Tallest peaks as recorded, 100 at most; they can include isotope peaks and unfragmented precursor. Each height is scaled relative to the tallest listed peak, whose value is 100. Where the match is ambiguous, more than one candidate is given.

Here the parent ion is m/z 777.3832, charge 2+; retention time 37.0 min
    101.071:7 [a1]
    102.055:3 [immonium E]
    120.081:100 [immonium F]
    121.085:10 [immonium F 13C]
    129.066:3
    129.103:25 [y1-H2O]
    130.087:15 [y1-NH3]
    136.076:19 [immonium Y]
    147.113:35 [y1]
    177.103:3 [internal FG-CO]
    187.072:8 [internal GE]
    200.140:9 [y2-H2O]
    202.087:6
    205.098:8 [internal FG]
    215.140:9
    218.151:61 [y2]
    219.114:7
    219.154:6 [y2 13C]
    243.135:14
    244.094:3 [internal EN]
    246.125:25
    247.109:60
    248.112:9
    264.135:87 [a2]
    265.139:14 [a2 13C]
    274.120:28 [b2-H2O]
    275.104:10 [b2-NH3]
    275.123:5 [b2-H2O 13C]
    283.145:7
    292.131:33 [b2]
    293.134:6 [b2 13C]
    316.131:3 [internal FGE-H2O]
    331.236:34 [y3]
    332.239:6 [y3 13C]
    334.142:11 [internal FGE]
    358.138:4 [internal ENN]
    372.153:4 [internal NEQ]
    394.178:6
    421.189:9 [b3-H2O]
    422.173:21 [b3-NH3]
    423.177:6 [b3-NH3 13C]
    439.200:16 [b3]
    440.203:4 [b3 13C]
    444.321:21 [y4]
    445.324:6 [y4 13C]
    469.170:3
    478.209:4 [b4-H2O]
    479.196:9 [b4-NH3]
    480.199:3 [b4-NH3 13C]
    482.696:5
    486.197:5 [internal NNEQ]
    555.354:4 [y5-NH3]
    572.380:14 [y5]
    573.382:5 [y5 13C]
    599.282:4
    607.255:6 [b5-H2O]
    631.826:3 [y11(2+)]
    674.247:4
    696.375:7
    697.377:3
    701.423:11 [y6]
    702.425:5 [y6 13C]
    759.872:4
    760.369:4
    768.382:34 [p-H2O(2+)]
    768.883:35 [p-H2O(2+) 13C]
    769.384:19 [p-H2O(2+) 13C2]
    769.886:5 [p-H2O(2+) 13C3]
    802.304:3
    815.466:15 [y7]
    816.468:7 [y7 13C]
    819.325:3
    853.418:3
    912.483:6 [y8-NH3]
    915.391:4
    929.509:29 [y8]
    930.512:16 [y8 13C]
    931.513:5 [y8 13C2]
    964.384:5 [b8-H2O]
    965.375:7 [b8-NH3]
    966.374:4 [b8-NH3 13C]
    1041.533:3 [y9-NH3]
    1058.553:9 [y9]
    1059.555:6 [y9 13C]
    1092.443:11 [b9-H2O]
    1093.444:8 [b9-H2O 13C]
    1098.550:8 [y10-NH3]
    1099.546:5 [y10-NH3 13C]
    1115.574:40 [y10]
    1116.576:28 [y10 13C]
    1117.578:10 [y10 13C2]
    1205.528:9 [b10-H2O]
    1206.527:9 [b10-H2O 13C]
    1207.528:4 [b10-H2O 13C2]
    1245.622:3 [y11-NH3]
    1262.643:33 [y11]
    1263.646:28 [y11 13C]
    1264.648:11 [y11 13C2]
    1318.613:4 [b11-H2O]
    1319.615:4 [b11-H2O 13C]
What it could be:
1. QYFGENNEQLLAK	0.99
Mods: none
Chemical formula: C69H104N18O23
Theoretical neutral mass: 1552.7522 Da
Mass error: -0.2 ppm
Intensity explained: 85%
Bonds covered: 11 of 12
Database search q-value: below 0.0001

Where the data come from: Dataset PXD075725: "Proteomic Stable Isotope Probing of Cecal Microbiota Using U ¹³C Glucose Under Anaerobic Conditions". The sample: organism: mouse cecal microbiota; treatment: 100% U-13C glucose labelling; medium: deoxygenated M9 medium with 0.3 g/L sodium thioglycolate; setting: anaerobic incubation. Digest: trypsin. Acquisition: HCD on Orbitrap Fusion Lumos.